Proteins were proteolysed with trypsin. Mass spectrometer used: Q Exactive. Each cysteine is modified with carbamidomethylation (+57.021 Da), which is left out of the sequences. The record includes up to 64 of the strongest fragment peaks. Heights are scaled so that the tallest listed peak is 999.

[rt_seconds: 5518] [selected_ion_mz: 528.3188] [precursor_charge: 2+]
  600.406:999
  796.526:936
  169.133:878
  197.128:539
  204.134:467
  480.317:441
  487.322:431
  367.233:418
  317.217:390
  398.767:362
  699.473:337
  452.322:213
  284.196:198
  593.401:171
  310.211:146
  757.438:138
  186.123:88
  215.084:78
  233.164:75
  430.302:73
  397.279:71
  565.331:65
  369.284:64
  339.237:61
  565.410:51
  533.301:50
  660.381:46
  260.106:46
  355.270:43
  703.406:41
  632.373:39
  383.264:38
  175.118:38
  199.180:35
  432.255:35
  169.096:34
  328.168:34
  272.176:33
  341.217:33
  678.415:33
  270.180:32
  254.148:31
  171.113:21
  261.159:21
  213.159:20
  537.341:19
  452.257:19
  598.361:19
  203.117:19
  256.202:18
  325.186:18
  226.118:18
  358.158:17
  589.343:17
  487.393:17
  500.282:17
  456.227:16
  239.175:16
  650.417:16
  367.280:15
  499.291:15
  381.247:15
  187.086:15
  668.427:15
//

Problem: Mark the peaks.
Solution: 204.134 [y2], 317.217 [y3], 430.302 [y4], 487.322 [y5], 600.406 [y6], 699.473 [y7], 796.526 [y8], 398.767 [y8(2+)], 260.106 [b3], 456.227 [b5], 186.123 [y2-H2O], 169.133 [internal PV-CO], 171.113 [internal LG], 197.128 [internal PV], 213.159 [internal VL], 270.180 [internal VLG], 284.196 [internal LGI], 310.211 [internal PVL], 328.168 [internal MPV], 341.217 [internal GILG], 367.233 [internal PVLG], 383.264 [internal VLGI], 397.279 [internal LGIL], 480.317 [internal PVLGI], 593.401 [internal PVLGIL]

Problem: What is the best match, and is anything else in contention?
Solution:
- AGMPVLGILGK (prob. 99%)

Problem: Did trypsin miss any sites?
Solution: Zero missed sites.

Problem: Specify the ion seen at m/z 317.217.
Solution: The ion y3 accounts for m/z 317.217: the last 3 residues (LGK), charge 1+.

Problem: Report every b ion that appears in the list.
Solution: b3 and b5.

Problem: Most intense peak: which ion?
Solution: The peak at m/z 600.406 is assigned to y6, which represents the last 6 residues (LGILGK), charge 1+.